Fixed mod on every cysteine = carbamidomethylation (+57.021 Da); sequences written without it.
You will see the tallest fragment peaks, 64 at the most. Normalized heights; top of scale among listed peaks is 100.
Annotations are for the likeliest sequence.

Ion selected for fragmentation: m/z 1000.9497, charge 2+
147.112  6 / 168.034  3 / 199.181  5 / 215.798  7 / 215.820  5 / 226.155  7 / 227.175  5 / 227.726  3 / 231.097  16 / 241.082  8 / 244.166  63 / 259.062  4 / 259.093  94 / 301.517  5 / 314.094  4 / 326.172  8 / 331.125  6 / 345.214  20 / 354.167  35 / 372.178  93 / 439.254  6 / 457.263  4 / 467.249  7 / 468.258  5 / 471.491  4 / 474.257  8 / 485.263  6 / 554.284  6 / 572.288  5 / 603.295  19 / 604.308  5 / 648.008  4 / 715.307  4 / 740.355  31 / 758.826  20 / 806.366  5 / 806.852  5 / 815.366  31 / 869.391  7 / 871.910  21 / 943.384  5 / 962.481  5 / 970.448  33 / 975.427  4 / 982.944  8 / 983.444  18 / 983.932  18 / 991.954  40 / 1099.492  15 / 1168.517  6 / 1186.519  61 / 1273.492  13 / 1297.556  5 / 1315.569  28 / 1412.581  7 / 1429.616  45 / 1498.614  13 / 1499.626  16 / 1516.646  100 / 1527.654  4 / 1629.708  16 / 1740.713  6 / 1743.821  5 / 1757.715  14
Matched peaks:
m/z 147.112: y1 +K
m/z 244.166: y2 +P
m/z 345.214: y3 +T
m/z 474.257: y4 +E
m/z 603.295: y5 +E
m/z 740.355: y6 +H
m/z 869.391: y7 +E
m/z 970.448: y8 +T
m/z 1099.492: y9 +E
m/z 1186.519: y10 +S
m/z 1315.569: y11 +E
m/z 1429.616: y12 +N
m/z 715.307: y12++
m/z 1516.646: y13 +S
m/z 758.826: y13++
m/z 1629.708: y14 +L
m/z 871.910: y15++ +L
m/z 259.093: b2 +EE
m/z 372.178: b3 +L
m/z 485.263: b4 +L
m/z 572.288: b5 +S
m/z 815.366: b7 +NE
m/z 1527.654: b13
m/z 1757.715: b15 +ET
m/z 226.155: y2-H2O
m/z 1168.517: y10-H2O
m/z 1297.556: y11-H2O
m/z 1412.581: y12-NH3
m/z 1498.614: y13-H2O
m/z 1499.626: y13-NH3
m/z 806.366: y14-H2O++
m/z 806.852: y14-NH3++
m/z 241.082: b2-H2O
m/z 354.167: b3-H2O
m/z 467.249: b4-H2O
m/z 554.284: b5-H2O
m/z 1740.713: b15-NH3
m/z 231.097: a2
m/z 457.263: a4
m/z 991.954: p-H2O++
m/z 199.181: int LL-CO
m/z 227.175: int LL
m/z 331.125: int SNE
Hits:
1) EELLSNESETEHEETPK (prob. 99%)
Monoisotopic mass: 1999.8858 Da; Matched intensity: 87%; Protein's organism: Gallus gallus; Precursor neutral mass: 1999.885 Da; Order not fixed by the main ion series: none

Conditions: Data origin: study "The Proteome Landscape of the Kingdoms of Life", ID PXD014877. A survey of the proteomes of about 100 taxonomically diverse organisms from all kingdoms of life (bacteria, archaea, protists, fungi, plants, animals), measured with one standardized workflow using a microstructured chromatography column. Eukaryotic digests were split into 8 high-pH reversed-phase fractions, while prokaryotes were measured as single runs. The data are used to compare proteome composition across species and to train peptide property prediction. Sample conditions: organism: Gallus gallus; fraction: high-pH fraction 7. Protease for the digest: trypsin. Acquisition: HCD on Q Exactive.